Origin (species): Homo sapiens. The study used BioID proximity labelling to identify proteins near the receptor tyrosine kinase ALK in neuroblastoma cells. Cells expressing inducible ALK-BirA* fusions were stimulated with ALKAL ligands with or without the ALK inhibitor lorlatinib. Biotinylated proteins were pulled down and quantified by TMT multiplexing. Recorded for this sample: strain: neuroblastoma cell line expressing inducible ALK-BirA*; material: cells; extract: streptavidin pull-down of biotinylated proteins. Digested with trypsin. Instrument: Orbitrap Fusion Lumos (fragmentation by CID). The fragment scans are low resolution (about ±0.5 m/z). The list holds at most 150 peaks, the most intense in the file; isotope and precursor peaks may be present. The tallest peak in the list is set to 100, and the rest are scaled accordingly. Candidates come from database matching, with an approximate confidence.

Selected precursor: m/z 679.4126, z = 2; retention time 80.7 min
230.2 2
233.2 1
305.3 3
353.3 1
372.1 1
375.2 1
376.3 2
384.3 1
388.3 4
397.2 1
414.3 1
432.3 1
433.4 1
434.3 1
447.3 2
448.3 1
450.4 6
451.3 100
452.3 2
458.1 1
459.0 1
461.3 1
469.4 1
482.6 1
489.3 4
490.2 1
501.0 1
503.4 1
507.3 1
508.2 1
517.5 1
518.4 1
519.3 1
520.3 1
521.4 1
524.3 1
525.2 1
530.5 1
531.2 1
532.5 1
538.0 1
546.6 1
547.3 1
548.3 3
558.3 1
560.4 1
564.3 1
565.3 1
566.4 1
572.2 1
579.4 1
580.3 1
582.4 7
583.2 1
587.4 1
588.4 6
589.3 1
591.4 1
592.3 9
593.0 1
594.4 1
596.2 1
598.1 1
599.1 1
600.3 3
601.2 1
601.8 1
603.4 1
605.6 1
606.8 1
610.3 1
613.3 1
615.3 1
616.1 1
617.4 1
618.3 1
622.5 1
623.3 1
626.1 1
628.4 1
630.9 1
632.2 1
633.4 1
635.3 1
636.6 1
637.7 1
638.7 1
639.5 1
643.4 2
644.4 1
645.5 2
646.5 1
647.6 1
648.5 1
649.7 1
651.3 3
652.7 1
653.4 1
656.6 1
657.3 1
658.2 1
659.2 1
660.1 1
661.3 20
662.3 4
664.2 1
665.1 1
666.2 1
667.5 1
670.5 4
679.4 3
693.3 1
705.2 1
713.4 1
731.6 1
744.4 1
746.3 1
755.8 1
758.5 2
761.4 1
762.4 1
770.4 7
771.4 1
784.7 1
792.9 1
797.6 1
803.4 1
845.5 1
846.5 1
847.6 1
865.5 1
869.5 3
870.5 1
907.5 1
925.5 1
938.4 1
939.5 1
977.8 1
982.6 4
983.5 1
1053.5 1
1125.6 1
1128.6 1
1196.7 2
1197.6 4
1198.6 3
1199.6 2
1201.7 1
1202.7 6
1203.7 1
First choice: [TMTpro]-ALVGLC[Methylthio]K[TMTpro]
Reliability: 99%
Modified residues: a TMTpro tag on the N-terminus, methylthio (MMTS) blocking on C6 and a TMTpro tag on K7; Elemental formula: C48[13C]14H110N10[15N]4O14S2; Monoisotopic mass: 1356.8118 Da; Bonds covered: 6 of 6; Residues the ladder does not order: none
Annotation: 451.3 = y1, 600.3 = y2, 770.4 = y4, 869.5 = y5, 982.6 = y6, 376.3 = b1, 489.3 = b2, 588.4 = b3, 645.5 = b4, 758.5 = b5, 582.4 = y2-18, 670.5 = precursor-18(2+), 452.3 = y1 13C, 490.2 = b2 13C, 589.3 = b3 13C, 601.2 = y2 13C, 646.5 = b4 13C, 771.4 = y4 13C, 870.5 = y5 13C, 983.5 = y6 13C